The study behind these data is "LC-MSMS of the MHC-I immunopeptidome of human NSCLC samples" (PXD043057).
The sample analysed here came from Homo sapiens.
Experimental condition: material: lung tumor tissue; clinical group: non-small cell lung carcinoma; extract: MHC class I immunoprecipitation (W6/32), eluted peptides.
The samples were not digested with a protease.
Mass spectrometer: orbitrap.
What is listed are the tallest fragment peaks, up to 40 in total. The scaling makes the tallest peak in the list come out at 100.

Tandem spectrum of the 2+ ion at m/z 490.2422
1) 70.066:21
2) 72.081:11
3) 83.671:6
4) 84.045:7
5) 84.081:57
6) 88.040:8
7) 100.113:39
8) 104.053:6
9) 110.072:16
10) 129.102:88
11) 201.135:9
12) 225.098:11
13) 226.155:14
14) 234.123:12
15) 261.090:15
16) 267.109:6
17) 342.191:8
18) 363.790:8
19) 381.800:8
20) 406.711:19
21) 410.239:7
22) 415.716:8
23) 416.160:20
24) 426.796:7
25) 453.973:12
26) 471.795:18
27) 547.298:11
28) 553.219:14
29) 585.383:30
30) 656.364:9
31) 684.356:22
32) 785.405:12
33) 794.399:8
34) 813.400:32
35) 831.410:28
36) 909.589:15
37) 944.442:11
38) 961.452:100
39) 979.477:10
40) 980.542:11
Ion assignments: immonium E-18 at 84.045, immonium K-17 at 84.081, immonium M at 104.053, immonium H at 110.072, y2-18 at 261.090, b6-18^2 at 342.191, b7-18^2 at 406.711, b4-17 at 410.239, b7^2 at 415.716, y3 at 416.160, b5-17 at 547.298, y4 at 553.219, b6-17 at 684.356, y6 at 794.399, b7-17 at 813.400, parent at 979.477
Candidate peptides:
1. QGKIHHEM, probability 99%
Mods: none
Formula: C41H66N14O12S
Calculated mass: 978.4705 Da
Mass error: -0.7 ppm
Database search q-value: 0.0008
Protein: Mediator of RNA polymerase II transcription subunit 4 (MED4, Q9NPJ6)
Residues: 86-93
Species: Homo sapiens
Measured neutral mass: 978.470 Da